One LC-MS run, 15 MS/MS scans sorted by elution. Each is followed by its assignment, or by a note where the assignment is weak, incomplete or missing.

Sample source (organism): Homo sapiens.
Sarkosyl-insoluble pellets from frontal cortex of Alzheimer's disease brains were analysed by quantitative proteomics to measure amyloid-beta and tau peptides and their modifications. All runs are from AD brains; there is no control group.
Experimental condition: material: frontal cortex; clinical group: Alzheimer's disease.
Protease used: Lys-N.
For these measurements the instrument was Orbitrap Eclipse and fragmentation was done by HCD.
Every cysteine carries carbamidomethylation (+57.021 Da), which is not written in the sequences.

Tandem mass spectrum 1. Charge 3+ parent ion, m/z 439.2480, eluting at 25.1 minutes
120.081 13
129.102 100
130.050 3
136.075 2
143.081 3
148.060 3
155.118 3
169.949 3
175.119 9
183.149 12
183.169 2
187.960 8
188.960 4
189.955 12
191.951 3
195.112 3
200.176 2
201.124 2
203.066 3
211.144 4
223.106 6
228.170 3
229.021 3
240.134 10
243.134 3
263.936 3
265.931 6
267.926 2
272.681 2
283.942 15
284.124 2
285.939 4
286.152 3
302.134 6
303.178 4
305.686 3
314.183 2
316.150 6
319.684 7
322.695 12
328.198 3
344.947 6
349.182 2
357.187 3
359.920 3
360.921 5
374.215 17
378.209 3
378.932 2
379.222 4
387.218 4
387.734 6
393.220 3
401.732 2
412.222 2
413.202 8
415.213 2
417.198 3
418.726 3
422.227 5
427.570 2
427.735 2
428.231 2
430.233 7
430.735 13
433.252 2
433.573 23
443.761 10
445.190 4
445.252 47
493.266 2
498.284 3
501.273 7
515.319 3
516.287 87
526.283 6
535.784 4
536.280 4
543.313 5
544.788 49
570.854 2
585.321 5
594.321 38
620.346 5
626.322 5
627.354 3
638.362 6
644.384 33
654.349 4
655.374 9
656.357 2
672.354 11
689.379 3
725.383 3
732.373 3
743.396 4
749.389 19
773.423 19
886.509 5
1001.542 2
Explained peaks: 175.119 y1, 303.178 y2, 374.215 y3, 445.252 y4, 516.287 y5, 644.384 y6, 322.695 y6++, 773.423 y7, 387.218 y7++, 886.509 y8, 443.761 y8++, 1001.542 y9, 501.273 y9++, 544.788 y10++, 594.321 y11++, 228.170 b2, 430.233 b4, 543.313 b5, 672.354 b6, 286.152 y2-NH3, 357.187 y3-NH3, 428.231 y4-NH3, 627.354 y6-NH3, 314.183 y6-NH3++, 378.209 y7-H2O++, 535.784 y10-H2O++, 536.280 y10-NH3++, 585.321 y11-H2O++, 211.144 b2-NH3, 412.222 b4-H2O, 413.202 b4-NH3, 526.283 b5-NH3, 654.349 b6-H2O, 427.735 b8-NH3++, 498.284 b10-H2O++, 200.176 a2, 515.319 a5, 433.252 precursor-H2O+++, 433.573 precursor-NH3+++, 143.081 internal AA, 203.066 internal SD, 243.134 internal LE, 284.124 internal VSD-H2O, 302.134 internal VSD, 316.150 internal SDL, 445.190 internal SDLE
Rank 1: KVSDLEKAAAQR
Posterior probability: 99%
Alternative assignments: n/a

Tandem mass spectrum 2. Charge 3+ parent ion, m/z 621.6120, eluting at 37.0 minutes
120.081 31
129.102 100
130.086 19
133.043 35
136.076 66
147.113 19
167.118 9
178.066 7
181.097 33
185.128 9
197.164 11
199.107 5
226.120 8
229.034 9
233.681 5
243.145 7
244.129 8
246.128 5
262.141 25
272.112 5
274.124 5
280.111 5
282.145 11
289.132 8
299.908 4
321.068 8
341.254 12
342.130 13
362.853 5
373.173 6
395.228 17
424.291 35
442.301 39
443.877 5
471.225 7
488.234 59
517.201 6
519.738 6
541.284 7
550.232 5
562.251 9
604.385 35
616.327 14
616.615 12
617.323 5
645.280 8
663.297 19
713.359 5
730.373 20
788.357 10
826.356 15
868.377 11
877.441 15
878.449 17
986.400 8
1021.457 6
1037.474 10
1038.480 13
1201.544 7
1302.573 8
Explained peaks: 147.113 y1, 262.141 y2, 488.234 y4, 616.327 y5, 730.373 y6, 877.441 y7, 1037.474 y8, 289.132 b2, 562.251 b4, 663.297 b5, 826.356 b6, 986.400 b7, 129.102 y1-H2O, 130.086 y1-NH3, 244.129 y2-H2O, 373.173 y3-H2O, 272.112 b2-NH3, 645.280 b5-H2O, 342.130 internal PED, 120.081 imm. F, 133.043 imm. C(cam), 136.076 imm. Y
Rank 1: KCCLTYCFNKPEDK
Posterior probability: 99%
Alternative assignments: n/a

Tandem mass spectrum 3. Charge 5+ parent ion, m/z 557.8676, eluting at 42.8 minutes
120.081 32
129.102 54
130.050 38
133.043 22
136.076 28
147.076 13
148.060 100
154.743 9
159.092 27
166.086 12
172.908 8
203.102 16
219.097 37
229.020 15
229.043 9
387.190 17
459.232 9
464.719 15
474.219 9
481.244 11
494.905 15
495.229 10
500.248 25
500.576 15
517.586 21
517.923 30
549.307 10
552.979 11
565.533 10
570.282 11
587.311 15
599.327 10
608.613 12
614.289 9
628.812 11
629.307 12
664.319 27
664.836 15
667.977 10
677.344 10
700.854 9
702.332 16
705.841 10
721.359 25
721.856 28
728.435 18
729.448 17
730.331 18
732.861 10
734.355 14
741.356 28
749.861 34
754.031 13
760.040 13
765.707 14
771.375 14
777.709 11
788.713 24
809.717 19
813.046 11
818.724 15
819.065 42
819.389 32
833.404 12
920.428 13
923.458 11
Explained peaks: 148.060 y1, 219.097 y2, 833.404 y7, 628.812 b10++, 664.319 b11++, 721.359 b12++, 481.244 b12+++, 749.861 b13++, 500.248 b13+++, 920.428 b16++, 818.724 b21+++, 130.050 y1-H2O, 702.332 y6-NH3, 741.356 b13-NH3++, 120.081 imm. F, 133.043 imm. C(cam), 721.856 b12++ iso1, 819.065 b21+++ iso1
Rank 1: KFQGIKHECQANGPEDLNRACIAE
Posterior probability: 90%
Alternative assignments: n/a

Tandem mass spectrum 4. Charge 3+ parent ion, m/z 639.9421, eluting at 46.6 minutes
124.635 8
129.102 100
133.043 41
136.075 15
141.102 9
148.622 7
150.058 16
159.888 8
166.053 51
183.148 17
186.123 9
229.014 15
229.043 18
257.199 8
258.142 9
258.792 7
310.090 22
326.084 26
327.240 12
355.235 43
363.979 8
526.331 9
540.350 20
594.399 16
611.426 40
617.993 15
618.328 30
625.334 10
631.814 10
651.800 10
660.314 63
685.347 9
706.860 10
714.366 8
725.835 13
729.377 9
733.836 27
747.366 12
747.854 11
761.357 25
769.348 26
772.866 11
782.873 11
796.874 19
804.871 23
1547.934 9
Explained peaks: 166.053 y1, 326.084 y2, 660.314 b11++, 725.835 b12++, 761.357 b13++, 796.874 b14++, 651.800 b11-NH3++, 133.043 imm. C(cam), 136.075 imm. Y
Rank 1: KLAEQAERYDDMAACM(ox)
Posterior probability: 65%
Alternative assignments: KLAEQAERYDDM(ox)AACM - 25%
Too few site-determining ions to place the modification firmly.

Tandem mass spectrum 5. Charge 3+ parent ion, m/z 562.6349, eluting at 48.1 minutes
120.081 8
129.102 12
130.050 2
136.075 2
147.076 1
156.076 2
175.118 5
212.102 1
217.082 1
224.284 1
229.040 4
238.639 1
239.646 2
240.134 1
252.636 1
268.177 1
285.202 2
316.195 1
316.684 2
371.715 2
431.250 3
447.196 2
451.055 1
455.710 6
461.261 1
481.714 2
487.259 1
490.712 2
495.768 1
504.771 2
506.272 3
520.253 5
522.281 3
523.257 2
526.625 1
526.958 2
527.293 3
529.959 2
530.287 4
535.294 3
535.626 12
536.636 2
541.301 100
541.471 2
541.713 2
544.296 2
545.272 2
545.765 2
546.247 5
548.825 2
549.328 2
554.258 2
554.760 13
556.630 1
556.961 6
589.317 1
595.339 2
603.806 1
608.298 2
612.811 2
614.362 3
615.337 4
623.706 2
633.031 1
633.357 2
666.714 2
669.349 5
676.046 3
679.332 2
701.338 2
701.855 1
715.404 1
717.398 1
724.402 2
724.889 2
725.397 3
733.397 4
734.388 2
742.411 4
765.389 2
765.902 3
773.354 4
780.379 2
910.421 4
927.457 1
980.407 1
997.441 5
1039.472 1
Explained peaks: 175.118 y1, 239.646 y3++, 701.338 y11++, 285.202 b2, 614.362 b5, 742.411 b6, 371.715 b6++, 495.768 b8++, 461.261 y3-NH3, 608.298 y4-NH3, 679.332 y5-NH3, 780.379 y6-NH3, 927.457 y7-NH3, 268.177 b2-NH3, 724.402 b6-H2O, 725.397 b6-NH3, 487.259 b8-NH3++, 522.281 b9-H2O++, 669.349 b11-H2O++, 541.301 precursor-CH4SO+++, 556.630 precursor-H2O+++, 556.961 precursor-NH3+++, 120.081 imm. F
Rank 1: KRISEQFTAM(ox)FRR
Posterior probability: 99%
Alternative assignments: n/a

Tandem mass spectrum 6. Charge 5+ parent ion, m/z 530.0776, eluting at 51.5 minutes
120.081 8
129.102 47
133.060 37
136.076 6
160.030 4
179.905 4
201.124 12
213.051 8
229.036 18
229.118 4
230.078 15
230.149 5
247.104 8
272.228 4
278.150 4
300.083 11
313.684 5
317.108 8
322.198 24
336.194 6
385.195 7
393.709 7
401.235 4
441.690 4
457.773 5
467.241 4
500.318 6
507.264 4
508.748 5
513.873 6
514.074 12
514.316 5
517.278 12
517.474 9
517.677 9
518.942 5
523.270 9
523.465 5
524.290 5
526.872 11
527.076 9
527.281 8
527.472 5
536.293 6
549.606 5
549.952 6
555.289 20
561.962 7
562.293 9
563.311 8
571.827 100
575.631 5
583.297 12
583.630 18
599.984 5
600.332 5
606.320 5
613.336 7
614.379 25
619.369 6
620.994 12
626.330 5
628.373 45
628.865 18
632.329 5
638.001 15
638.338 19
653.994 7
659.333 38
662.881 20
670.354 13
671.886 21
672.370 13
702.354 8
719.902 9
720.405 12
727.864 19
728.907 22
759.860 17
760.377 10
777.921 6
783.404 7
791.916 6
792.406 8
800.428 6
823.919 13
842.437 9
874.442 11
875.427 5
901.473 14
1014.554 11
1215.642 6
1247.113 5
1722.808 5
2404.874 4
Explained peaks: 536.293 y9++, 571.827 y10++, 702.354 y12++, 759.860 y13++, 823.919 y14++, 549.606 y14+++, 874.442 y15++, 583.297 y15+++, 620.994 y16+++, 659.333 y17+++, 336.194 b6++, 393.709 b7++, 606.320 b16+++, 563.311 y10-NH3++, 791.916 y14-CH4SO++, 842.437 y15-CH4SO++, 555.289 b5-NH3, 278.150 b5-NH3++, 385.195 b7-NH3++, 613.336 b11-H2O++, 670.354 b12-H2O++, 517.278 precursor-CH4SO^5, 517.474 precursor-CH4SO^5 iso1, 517.677 precursor-CH4SO^5 iso2, 583.630 y15+++ iso1
Rank 1: KRETGVDLTKDNM(ox)ALQRVREAAE
Posterior probability: 90%
Alternative assignments: n/a

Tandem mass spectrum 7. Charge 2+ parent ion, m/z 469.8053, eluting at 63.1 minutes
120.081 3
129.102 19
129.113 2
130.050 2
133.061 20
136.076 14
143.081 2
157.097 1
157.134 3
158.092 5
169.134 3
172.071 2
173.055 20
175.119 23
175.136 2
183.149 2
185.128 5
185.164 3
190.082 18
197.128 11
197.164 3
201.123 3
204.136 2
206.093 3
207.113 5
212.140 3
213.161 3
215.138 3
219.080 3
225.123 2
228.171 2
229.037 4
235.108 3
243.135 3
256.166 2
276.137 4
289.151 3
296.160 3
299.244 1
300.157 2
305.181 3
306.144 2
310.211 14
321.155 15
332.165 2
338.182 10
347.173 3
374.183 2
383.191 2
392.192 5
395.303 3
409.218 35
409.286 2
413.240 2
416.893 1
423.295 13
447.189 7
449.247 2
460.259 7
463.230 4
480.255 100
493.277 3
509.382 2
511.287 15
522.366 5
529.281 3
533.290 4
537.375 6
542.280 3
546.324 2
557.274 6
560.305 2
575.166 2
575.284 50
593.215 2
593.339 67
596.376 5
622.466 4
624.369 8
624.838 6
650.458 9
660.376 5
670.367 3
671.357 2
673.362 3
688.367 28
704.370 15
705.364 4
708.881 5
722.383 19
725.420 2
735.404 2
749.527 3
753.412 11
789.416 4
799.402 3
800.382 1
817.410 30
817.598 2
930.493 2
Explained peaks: 133.061 y1, 190.082 y2, 289.151 y3, 228.171 b2, 537.375 b5, 650.458 b6, 749.527 b7, 172.071 y2-H2O, 173.055 y2-NH3, 204.136 b4-NH3++, 509.382 a5, 622.466 a6
Rank 1: KVPVILVGN
Posterior probability: 90%
Alternative assignments: n/a
Probably mixed in: KM(ox)ALDIEIAAYR (3+), giving 175.119 y1, 276.137 b2, 338.182 y2, 347.173 b3, 409.218 y3, 460.259 b4, 480.255 y4, 575.284 b5, 593.339 y5, 688.367 b6, 722.383 y6, 817.410 b7, 930.493 b8

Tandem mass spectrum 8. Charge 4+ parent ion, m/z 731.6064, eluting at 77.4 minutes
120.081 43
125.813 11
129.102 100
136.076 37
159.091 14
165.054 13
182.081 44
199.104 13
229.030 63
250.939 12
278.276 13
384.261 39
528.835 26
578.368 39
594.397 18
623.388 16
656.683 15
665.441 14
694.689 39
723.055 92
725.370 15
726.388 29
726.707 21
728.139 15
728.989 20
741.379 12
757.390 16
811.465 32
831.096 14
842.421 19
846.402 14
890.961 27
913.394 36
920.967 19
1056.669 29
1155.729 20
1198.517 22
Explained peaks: 182.081 y1, 913.394 y7, 1198.517 y10, 384.261 b4, 594.397 b6, 665.441 b7, 920.967 b19++, 136.076 imm. Y
Rank 1: KGVVPLAGTDGETTTQGLDGLSERCAQY
Posterior probability: 90%
Alternative assignments: n/a

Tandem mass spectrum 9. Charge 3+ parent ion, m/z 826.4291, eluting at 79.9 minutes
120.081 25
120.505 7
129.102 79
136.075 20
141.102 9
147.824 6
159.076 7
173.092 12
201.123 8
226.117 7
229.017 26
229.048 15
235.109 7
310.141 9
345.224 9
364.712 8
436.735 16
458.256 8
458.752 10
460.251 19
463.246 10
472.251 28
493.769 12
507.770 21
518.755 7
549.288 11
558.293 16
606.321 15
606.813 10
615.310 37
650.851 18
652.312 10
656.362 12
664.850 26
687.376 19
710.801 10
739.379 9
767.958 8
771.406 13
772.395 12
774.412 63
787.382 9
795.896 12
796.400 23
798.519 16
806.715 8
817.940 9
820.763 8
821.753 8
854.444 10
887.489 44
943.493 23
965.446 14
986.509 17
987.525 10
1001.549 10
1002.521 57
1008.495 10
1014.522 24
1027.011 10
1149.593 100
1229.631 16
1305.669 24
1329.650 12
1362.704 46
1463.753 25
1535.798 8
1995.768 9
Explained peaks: 345.224 y3, 460.251 y4, 687.376 y6, 774.412 y7, 887.489 y8, 1002.521 y9, 1149.593 y10, 1305.669 y12, 1362.704 y13, 1463.753 y14, 771.406 b8, 436.735 b9++, 943.493 b10, 472.251 b10++, 1014.522 b11, 507.770 b11++, 558.293 b12++, 1229.631 b14, 615.310 b14++, 664.850 b15++, 795.896 b17++, 854.444 b9-H2O, 463.246 b10-H2O++, 549.288 b12-H2O++, 606.321 b14-H2O++, 606.813 b14-NH3++, 787.382 b17-NH3++, 820.763 precursor-NH3+++, 159.076 internal GT, 173.092 internal TA, 201.123 internal IS, 120.081 imm. F, 796.400 b17++ iso1
Rank 1: KRGTGGVDTAATGGVFDISNLDRLG
Posterior probability: 99%
Alternative assignments: n/a

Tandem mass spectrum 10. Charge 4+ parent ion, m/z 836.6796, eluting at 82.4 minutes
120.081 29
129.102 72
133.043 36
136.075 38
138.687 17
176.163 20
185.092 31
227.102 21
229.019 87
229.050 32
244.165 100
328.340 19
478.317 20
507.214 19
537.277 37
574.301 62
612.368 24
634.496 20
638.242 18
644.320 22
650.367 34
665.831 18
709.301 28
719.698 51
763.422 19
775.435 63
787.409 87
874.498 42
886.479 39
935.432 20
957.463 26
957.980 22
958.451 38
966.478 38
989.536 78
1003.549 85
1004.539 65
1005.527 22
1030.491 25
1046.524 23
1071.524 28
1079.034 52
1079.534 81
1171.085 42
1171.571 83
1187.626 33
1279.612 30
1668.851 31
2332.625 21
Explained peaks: 244.165 y2, 574.301 y5, 787.409 y7, 886.479 y8, 1046.524 y9, 966.478 y18++, 1079.034 y20++, 719.698 y20+++, 1171.085 y22++, 612.368 b6, 775.435 b7, 874.498 b8, 1003.549 b9, 1187.626 b11, 129.102 y1-H2O, 957.463 y18-H2O++, 957.980 y18-NH3++, 185.092 internal PS, 227.102 internal EP, 133.043 imm. C(cam), 136.075 imm. Y, 1079.534 y20++ iso1
Rank 1: KVAVVDYVEPSPQGTRWGLGGTCVNVGCIPK
Posterior probability: 90%
Alternative assignments: n/a

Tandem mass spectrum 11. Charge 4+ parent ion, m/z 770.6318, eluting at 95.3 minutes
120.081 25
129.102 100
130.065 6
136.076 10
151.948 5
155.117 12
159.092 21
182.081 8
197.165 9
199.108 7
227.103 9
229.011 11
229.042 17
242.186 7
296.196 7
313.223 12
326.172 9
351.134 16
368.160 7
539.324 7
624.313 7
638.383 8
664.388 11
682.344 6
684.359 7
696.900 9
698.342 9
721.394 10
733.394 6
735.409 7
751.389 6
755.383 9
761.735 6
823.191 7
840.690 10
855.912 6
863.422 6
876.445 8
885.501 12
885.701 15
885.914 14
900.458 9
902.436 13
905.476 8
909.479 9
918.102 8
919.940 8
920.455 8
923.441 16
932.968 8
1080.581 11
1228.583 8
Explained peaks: 182.081 y1, 368.160 y2, 624.313 y4, 919.940 y14++, 242.186 b2, 313.223 b3, 539.324 b5, 638.383 b6, 296.196 b3-NH3, 326.172 internal PEV, 120.081 imm. F, 136.076 imm. Y, 159.092 imm. W
Rank 1: KLAPEVM(ox)EDLVKSTEFNEHELKQWY
Posterior probability: 90%
Alternative assignments: n/a

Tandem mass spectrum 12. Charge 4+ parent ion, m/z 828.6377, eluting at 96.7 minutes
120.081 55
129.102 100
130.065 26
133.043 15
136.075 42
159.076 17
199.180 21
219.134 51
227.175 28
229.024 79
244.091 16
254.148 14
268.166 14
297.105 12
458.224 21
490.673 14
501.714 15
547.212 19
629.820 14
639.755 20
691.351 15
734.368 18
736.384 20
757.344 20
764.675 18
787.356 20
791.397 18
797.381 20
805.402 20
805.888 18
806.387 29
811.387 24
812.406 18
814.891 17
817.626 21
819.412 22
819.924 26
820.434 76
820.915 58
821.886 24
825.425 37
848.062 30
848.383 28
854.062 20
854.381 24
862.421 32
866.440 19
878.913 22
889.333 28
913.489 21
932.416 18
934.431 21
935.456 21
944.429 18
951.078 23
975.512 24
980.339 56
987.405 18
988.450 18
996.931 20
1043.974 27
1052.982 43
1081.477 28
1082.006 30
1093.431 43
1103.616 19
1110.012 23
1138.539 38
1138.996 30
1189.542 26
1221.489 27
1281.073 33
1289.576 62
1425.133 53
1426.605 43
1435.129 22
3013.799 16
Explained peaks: 219.134 y2, 458.224 b4, 980.339 b8, 490.673 b8++, 1093.431 b9, 547.212 b9++, 1221.489 b10, 639.755 b11++, 1052.982 b18++, 1081.477 b19++, 1110.012 b20++, 1289.576 b25++, 935.456 y20-NH3++, 1043.974 b18-H2O++, 1281.073 b25-NH3++, 1425.133 b28-H2O++, 120.081 imm. F, 133.043 imm. C(cam)
Rank 1: KEAESCDCLQGFQLTHSLGGGTGSGMGTLLIS
Posterior probability: 80%
Alternative assignments: KEAESCDCLQGFQLTHSLGGGTGSGMGTLLLS - 5%
The sequence fits with Ile and with Leu.

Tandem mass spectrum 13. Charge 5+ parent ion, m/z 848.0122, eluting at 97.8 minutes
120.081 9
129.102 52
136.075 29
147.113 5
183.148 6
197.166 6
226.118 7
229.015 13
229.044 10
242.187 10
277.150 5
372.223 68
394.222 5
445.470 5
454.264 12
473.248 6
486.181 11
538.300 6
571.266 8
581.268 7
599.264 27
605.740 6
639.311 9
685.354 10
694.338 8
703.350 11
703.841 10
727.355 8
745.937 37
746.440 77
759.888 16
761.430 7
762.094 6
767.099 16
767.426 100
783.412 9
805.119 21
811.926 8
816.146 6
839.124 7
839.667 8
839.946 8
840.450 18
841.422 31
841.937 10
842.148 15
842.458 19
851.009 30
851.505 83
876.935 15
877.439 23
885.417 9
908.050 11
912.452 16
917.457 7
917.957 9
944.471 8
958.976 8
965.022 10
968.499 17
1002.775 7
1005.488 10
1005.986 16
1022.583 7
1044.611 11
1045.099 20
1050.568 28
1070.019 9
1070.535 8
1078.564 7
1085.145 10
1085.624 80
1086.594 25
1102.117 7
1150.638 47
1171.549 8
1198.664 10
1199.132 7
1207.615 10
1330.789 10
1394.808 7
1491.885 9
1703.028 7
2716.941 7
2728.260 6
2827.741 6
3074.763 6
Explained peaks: 473.248 y4, 639.311 y11++, 703.350 y12++, 759.888 y13++, 841.422 y14++, 876.935 y15++, 912.452 y16++, 1005.488 y18++, 1070.019 y19++, 129.102 b2++, 538.300 b9++, 783.412 b13++, 811.926 b14++, 917.457 b16++, 1171.549 b20++, 944.471 b25+++, 694.338 y12-H2O++, 958.976 b17-H2O++, 120.081 imm. F, 136.075 imm. Y, 877.439 y15++ iso1, 917.957 b16++ iso1, 1005.986 y18++ iso1
Rank 1: KKSPLTICFPEYTGPNTYEDAAAYIQAQFESKNRSPN
Posterior probability: 90%
Alternative assignments: n/a

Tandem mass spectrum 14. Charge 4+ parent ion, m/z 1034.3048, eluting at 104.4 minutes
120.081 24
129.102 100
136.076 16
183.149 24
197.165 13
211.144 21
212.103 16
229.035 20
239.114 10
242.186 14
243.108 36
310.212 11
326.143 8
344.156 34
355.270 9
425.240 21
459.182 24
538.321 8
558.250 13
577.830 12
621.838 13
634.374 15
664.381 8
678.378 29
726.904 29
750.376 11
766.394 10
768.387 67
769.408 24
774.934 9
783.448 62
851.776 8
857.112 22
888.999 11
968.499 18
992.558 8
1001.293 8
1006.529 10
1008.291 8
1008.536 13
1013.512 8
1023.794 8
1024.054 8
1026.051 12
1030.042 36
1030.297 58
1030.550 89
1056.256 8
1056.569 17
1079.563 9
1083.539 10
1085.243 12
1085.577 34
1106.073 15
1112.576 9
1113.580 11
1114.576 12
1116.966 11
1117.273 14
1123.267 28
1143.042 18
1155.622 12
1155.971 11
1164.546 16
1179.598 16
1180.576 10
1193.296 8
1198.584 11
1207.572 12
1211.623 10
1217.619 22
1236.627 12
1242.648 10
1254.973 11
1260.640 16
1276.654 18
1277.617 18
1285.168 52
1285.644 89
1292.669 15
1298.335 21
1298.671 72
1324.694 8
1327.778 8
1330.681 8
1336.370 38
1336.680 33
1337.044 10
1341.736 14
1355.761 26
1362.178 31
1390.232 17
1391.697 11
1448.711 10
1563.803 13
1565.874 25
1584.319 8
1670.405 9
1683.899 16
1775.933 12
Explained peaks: 243.108 y2, 344.156 y3, 459.182 y4, 558.250 y5, 768.387 y7, 968.499 y9, 1083.539 y10, 1106.073 y20++, 1179.598 y21++, 1236.627 y22++, 1285.168 y23++, 857.112 y23+++, 1390.232 y25++, 1112.576 y30+++, 1217.619 y33+++, 1260.640 y34+++, 1298.335 y35+++, 242.186 b2, 355.270 b3, 1155.622 b10, 1242.648 b11, 621.838 b11++, 1355.761 b12, 678.378 b12++, 726.904 b13++, 1565.874 b14, 783.448 b14++, 888.999 b16++, 1085.243 b29+++, 1683.899 b30++, 326.143 y3-H2O, 750.376 y7-H2O, 1292.669 y12-H2O, 1276.654 y23-NH3++, 774.934 b14-NH3++, 1030.042 precursor-NH3++++, 310.212 internal PLV, 425.240 internal PLVD, 120.081 imm. F, 1030.297 precursor-NH3++++ iso1, 1030.550 precursor-NH3++++ iso2, 1085.577 b29+++ iso1, 1298.671 y35+++ iso1
Rank 1: KLLEGEESRISLPLPNFSSLNLRETNLDSLPLVDTHS
Posterior probability: 90%
Alternative assignments: n/a

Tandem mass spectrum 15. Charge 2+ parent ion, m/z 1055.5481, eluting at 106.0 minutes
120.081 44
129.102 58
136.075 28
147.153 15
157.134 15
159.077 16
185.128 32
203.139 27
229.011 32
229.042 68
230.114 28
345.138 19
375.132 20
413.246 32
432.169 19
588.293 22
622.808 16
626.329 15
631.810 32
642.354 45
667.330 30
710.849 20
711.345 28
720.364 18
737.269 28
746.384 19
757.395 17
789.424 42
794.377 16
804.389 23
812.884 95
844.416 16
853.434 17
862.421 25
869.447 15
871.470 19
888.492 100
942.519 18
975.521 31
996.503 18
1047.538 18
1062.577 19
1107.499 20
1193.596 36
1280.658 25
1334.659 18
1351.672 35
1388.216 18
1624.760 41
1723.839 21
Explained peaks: 203.139 y2, 413.246 b4, 642.354 b6, 789.424 b7, 888.492 b8, 975.521 b9, 1193.596 b11, 1351.672 b13, 1624.760 b16, 812.884 b16++, 1723.839 b17, 862.421 b17++, 185.128 y2-H2O, 871.470 b8-NH3, 588.293 b11-H2O++, 631.810 b12-H2O++, 1334.659 b13-NH3, 667.330 b13-H2O++, 710.849 b14-H2O++, 711.345 b14-NH3++, 159.077 internal SA, 230.114 internal TQ, 345.138 internal ASAD, 120.081 imm. F
Rank 1: KNAVTQFVSSMSASADVLALA
Posterior probability: 99%
Alternative assignments: n/a